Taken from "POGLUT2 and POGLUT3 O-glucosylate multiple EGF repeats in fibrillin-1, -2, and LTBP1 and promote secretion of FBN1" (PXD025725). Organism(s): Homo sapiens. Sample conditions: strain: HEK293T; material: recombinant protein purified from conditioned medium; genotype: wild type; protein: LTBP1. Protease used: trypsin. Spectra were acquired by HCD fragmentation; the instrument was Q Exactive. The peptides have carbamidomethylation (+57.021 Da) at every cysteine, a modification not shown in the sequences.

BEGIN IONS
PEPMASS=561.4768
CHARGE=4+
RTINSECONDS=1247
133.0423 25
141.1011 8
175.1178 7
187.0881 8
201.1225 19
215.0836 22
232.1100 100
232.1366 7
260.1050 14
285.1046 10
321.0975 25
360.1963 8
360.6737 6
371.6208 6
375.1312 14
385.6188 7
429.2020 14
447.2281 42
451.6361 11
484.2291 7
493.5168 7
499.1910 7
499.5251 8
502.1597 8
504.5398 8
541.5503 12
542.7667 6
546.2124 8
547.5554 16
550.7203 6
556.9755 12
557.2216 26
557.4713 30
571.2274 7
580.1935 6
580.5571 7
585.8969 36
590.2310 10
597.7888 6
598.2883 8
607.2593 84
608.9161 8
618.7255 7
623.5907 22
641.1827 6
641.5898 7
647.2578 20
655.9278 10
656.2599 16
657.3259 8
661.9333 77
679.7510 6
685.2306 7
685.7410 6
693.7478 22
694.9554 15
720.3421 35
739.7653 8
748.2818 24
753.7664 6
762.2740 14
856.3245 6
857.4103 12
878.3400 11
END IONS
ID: CVDIDECTQVQHLCSQGR plus a calcium ion in place of two protons (+37.947 Da), site not determined (prob. 90%)
Measured neutral mass: 2241.878 Da
Annotation:
232.1100,a2
607.2593,y5
661.9333,y16^3
447.2281,y4
585.8969,y14^3
720.3421,y6
557.4713,precursor-17^4+i
557.2216,precursor-17^4
133.0423,a1
623.5907,y15^3
694.9554,y17^3
429.2020,y7^2
260.1050,b2
375.1312,b3
762.2740,b12^2
556.9755,precursor-18^4
878.3400,y14^2
590.2310,y5-17
360.1963,y3
598.2883,y10-18^2+i
484.2291,y8-18^2
232.1366,y2
175.1178,y1
597.7888,y10-18^2
641.1827,b5
542.7667,y9^2
360.6737,y6^2
753.7664,b12-17^2